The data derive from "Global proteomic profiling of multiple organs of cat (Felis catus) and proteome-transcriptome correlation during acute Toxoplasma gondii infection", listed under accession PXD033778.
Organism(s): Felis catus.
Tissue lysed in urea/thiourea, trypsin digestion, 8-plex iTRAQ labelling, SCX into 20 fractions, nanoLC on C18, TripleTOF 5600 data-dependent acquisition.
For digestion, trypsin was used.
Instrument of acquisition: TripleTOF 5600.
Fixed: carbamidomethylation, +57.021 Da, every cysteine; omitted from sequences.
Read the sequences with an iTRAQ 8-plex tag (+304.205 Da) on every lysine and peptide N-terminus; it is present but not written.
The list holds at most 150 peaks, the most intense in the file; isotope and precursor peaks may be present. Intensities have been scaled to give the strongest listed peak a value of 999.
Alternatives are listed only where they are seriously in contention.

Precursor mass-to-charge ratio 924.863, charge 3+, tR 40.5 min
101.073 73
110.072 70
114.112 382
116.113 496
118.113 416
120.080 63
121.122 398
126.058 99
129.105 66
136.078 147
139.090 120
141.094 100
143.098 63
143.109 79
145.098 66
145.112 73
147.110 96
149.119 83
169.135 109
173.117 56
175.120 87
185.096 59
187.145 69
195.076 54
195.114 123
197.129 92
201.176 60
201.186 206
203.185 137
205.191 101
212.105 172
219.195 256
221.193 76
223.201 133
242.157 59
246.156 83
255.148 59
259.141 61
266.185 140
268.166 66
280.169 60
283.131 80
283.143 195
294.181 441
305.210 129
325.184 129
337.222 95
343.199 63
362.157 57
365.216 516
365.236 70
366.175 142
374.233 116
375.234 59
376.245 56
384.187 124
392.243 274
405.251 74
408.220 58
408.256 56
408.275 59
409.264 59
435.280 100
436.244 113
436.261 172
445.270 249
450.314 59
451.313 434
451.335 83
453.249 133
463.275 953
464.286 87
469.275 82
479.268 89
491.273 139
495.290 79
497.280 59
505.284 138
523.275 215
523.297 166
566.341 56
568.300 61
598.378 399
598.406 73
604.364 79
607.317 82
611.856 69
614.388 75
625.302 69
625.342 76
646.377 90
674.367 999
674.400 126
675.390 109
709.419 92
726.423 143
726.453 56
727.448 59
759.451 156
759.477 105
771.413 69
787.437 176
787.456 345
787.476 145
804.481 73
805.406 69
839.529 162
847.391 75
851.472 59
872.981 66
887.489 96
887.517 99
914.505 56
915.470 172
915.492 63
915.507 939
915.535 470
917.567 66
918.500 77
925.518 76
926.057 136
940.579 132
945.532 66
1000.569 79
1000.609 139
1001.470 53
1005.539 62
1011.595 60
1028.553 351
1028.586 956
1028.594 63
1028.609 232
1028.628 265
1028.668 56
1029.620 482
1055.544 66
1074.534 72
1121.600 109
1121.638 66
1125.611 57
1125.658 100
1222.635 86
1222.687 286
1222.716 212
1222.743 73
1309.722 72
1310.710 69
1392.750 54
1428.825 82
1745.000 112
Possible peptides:
* SAPNIQLPPVAASPGQTLQFK, probability 0.99
Elemental formula: C112[13C]14H206N32[15N]2O35
Monoisotopic mass: 2771.5795 Da
Share of listed intensity explained: 43%
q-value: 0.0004
Protein's organism: Felis catus
Precursor neutral mass: 2771.567 Da
Fragment matches:
reporter: 114.112
reporter: 116.113
reporter: 118.113
reporter: 121.122
int PVA: 268.166
int PPV: 294.181
intact tag: 305.210
int PNI: 325.184
int QTL: 343.199
int PPVA: 365.216
int PGQT: 384.187
b1: 392.243
a2: 435.280
b2-H2O: 445.270
y1: 451.313
b2: 463.275
int NIQL: 469.275
y2: 598.378
y8^2: 611.856
y9-H2O^2: 646.377
b4: 674.367
y3-NH3: 709.419
y11^2: 726.423
y3: 726.453
b5: 787.456
y4: 839.529
y14^2: 872.981
a6: 887.517
b6: 915.507
y5: 940.579
a7: 1000.609
b7: 1028.609
b8: 1125.658
b9: 1222.716
y9: 1309.722
y14: 1745.000